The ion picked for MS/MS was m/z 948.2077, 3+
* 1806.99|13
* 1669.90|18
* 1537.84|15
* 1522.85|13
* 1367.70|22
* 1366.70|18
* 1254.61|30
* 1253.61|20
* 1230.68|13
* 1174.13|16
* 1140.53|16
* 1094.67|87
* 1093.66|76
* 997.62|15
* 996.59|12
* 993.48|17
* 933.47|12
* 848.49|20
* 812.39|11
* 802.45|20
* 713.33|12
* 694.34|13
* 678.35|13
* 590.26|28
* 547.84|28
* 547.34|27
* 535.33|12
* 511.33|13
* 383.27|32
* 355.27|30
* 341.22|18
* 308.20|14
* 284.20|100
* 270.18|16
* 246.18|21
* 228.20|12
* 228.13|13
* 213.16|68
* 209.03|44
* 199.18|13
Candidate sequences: unassigned

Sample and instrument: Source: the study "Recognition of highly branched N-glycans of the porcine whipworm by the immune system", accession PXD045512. The sample was taken from Trichuris suis. Enzyme used for proteolysis: trypsin. The instrument in this experiment was Q Exactive.